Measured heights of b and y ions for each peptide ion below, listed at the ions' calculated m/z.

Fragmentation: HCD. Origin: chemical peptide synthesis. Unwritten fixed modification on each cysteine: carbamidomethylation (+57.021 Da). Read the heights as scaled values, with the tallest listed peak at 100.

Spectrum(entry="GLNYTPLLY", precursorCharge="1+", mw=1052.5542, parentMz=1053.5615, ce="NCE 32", peakList=[(171.113, 20, "b2"), (182.081, 8, "y1"), (285.156, 61, "b3"), (295.165, 73, "y2"), (408.249, 9, "y3"), (448.219, 20, "b4"), (505.302, 100, "y4"), (549.267, 30, "b5"), (606.350, 11, "y5"), (646.320, 4, "b6"), (759.404, 7, "b7"), (872.488, 4, "b8")])

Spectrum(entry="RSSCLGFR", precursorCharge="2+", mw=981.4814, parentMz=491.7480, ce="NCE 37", peakList=[(175.119, 100, "y1"), (379.209, 12, "y3"), (491.203, 31, "b4"), (604.287, 13, "b5"), (652.324, 7, "y5"), (661.309, 56, "b6"), (739.356, 28, "y6"), (808.377, 23, "b7"), (826.388, 51, "y7")])

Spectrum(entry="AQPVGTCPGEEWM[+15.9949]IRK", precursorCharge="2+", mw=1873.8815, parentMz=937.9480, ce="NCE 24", peakList=[(200.103, 12, "b2"), (297.156, 3, "b3"), (303.214, 1, "y2"), (396.224, 3, "b4"), (416.298, 1, "y3"), (453.246, 1, "b5"), (554.293, 2, "b6"), (563.333, 1, "y4"), (581.290, 1, "y9^2"), (661.305, 1, "y10^2"), (711.829, 1, "y11^2"), (714.324, 4, "b7"), (740.340, 6, "y12^2"), (749.413, 2, "y5"), (789.874, 1, "y13^2"), (838.400, 100, "y14^2"), (864.895, 1, "b15^2"), (878.455, 2, "y6"), (902.429, 1, "y15^2"), (997.441, 1, "b10"), (1007.498, 1, "y7"), (1064.519, 1, "y8"), (1161.572, 14, "y9"), (1321.603, 4, "y10"), (1422.650, 2, "y11"), (1479.672, 9, "y12"), (1578.740, 1, "y13"), (1675.793, 7, "y14")])

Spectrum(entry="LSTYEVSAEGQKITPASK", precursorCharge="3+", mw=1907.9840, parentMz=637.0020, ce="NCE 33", peakList=[(147.113, 29, "y1"), (201.123, 63, "b2"), (234.145, 37, "y2"), (305.182, 7, "y3"), (402.235, 100, "y4"), (465.274, 14, "y9^2"), (503.282, 37, "y5"), (529.796, 6, "y10^2"), (565.314, 18, "y11^2"), (608.830, 78, "y12^2"), (616.366, 21, "y6"), (658.364, 75, "y13^2"), (722.886, 82, "y14^2"), (744.461, 16, "y7"), (804.417, 55, "y15^2"), (854.941, 20, "y16^2"), (872.520, 5, "y8"), (898.457, 24, "y17^2"), (929.541, 35, "y9"), (1058.584, 18, "y10"), (1129.621, 18, "y11"), (1216.653, 44, "y12"), (1315.722, 9, "y13")])

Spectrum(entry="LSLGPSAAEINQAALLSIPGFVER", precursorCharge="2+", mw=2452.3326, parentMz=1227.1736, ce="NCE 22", peakList=[(175.119, 3, "y1"), (201.123, 1, "b2"), (304.162, 3, "y2"), (314.207, 1, "b3"), (371.229, 1, "b4"), (403.230, 4, "y3"), (550.298, 1, "y4"), (555.314, 1, "b6"), (607.320, 1, "y5"), (626.351, 3, "b7"), (697.388, 3, "b8"), (704.373, 100, "y6"), (817.457, 12, "y7"), (826.430, 4, "b9"), (904.489, 24, "y8"), (939.515, 5, "b10"), (1017.573, 12, "y9"), (1042.063, 5, "y20^2"), (1053.557, 2, "b11"), (1070.573, 8, "y21^2"), (1127.115, 4, "y22^2"), (1130.657, 7, "y10"), (1181.616, 3, "b12"), (1201.694, 6, "y11"), (1252.653, 4, "b13"), (1272.731, 5, "y12"), (1323.690, 5, "b14"), (1400.790, 2, "y13"), (1436.774, 6, "b15"), (1514.833, 5, "y14"), (1549.858, 9, "b16"), (1627.917, 2, "y15"), (1636.891, 3, "b17"), (1749.974, 6, "b18"), (1756.959, 2, "y16"), (1827.996, 2, "y17")])